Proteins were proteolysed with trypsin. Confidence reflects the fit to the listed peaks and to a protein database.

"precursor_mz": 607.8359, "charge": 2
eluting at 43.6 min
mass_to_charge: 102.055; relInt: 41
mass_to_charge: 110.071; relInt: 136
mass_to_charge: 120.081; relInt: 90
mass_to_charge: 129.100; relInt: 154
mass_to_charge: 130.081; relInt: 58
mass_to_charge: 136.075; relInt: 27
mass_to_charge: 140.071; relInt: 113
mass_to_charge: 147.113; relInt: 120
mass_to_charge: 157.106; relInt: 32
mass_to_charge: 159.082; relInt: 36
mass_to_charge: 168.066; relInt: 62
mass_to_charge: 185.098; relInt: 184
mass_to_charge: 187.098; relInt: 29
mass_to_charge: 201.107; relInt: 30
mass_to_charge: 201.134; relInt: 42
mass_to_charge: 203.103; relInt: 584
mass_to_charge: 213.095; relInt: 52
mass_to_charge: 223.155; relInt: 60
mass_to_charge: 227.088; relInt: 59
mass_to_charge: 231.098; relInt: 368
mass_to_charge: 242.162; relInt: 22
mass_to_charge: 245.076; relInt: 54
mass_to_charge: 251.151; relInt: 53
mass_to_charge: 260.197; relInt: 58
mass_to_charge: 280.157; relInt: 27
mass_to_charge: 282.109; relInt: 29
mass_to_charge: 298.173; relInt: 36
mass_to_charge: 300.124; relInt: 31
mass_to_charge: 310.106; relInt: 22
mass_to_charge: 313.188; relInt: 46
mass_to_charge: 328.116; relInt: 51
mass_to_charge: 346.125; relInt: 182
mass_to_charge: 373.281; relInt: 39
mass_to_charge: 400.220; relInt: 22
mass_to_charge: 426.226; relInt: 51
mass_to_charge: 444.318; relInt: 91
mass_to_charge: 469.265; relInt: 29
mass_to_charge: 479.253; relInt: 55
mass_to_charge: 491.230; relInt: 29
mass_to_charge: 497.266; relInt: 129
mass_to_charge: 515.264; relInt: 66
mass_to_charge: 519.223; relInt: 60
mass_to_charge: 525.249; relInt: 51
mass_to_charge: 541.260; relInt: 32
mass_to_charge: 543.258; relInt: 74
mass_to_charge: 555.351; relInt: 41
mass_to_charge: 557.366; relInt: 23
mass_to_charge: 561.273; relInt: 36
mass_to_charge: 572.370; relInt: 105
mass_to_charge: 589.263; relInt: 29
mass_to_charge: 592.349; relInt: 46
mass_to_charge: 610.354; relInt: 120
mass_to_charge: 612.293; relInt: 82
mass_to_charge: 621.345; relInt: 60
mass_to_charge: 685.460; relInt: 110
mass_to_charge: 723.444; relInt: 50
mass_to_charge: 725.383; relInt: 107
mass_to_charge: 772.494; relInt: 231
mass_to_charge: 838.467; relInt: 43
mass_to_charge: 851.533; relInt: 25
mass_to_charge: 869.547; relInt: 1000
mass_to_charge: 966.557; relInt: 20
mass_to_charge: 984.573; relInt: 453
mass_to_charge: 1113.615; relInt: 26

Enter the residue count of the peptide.
11 residues.

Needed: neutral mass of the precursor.
1213.657 Da, i.e. (m/z − 1.00728) × 2.

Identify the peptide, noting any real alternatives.
TEDPSLQALLK, 99%

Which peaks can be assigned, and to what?
102.06,imm(E)
147.11,y1
203.10,a2
231.10,b2
245.08,int ED
260.20,y2
313.19,int LQA
328.12,b3-18
346.13,b3
373.28,y3
400.22,int SLQA
444.32,y4
555.35,y5-17
610.35,int PSLQAL
685.46,y6
772.49,y7
851.53,y8-18
869.55,y8
966.56,y9-18
984.57,y9
1113.62,y10

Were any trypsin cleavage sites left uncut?
None present.